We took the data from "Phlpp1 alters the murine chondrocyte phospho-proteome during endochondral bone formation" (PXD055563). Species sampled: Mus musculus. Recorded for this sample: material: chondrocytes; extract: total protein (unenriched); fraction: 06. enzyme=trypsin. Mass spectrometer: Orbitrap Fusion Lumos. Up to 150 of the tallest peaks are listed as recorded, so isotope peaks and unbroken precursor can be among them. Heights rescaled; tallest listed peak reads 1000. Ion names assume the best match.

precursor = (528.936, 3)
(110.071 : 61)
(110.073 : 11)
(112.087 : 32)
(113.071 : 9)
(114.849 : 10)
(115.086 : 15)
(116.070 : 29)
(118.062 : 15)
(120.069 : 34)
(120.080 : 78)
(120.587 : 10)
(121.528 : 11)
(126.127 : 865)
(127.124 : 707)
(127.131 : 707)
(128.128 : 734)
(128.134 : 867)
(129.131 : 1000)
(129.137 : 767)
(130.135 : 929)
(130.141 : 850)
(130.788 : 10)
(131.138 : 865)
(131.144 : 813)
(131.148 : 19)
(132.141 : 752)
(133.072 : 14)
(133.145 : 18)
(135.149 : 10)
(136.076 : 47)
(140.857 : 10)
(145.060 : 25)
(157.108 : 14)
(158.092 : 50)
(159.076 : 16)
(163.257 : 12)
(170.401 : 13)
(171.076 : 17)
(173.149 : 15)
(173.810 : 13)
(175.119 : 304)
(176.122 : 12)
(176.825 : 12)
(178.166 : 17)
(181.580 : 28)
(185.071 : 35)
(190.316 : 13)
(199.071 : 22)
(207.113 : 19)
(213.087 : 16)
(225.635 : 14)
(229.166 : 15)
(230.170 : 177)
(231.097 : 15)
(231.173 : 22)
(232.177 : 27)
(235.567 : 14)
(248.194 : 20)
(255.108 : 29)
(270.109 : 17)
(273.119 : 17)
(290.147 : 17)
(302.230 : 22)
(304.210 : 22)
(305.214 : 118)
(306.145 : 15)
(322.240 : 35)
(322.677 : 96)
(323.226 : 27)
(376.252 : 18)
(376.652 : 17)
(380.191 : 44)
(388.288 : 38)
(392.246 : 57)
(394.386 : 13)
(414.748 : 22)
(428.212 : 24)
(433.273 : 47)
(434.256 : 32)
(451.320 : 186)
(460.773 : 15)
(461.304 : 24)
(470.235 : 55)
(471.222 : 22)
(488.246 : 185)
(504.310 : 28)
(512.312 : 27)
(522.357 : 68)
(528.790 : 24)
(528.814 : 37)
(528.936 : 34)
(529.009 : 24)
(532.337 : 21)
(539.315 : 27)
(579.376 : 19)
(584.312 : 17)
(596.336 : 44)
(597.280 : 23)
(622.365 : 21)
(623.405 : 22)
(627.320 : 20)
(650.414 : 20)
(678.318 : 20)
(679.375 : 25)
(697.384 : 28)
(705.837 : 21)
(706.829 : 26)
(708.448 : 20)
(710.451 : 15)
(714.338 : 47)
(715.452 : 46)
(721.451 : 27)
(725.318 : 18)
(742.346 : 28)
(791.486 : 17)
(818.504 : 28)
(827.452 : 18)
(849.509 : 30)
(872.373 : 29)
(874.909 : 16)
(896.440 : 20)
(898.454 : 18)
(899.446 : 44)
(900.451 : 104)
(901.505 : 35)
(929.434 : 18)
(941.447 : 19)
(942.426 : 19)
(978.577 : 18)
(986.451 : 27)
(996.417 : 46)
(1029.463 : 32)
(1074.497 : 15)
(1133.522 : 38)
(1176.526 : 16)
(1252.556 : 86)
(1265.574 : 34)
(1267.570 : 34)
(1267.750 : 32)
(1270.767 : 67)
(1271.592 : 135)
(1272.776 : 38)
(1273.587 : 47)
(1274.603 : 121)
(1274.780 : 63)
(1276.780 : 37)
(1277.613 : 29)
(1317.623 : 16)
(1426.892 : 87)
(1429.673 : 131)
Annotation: 175.119 is y1 +R, 290.147 is y2 +D, 488.246 is y4 +PT, 322.677 is y5^2 +R, 380.191 is y6^2 +D, 597.280 is y10^2, 392.246 is b1 +[TMTpro]-S, 539.315 is b2 +F, 596.336 is b3 +G, 697.384 is b4 +T, 941.447 is b6 +ED, 157.108 is y1-H2O, 158.092 is y1-NH3, 273.119 is y2-NH3, 470.235 is y4-H2O, 471.222 is y4-NH3, 627.320 is y5-NH3, 742.346 is y6-NH3, 1029.463 is y9-NH3, 1176.526 is y10-NH3, 679.375 is b4-H2O, 528.936 is p^3, 306.145 is int(FGT), 112.087 is immonium R-NH3, 120.080 is immonium F, 305.214 is tag ion, 126.127 is tag reporter, 127.124 is tag reporter, 127.131 is tag reporter, 128.128 is tag reporter, 128.134 is tag reporter, 129.131 is tag reporter, 129.137 is tag reporter, 130.135 is tag reporter, 130.141 is tag reporter, 131.138 is tag reporter, 131.144 is tag reporter, 131.148 is tag reporter, 132.141 is tag reporter, 133.145 is tag reporter, 135.149 is tag reporter, 176.122 is y1 isotope
Top candidate: [TMTpro]-SFGTEDRPTDR (0.99)
Modifications: a TMTpro tag on the N-terminus; Cleavages seen: 9 of 10; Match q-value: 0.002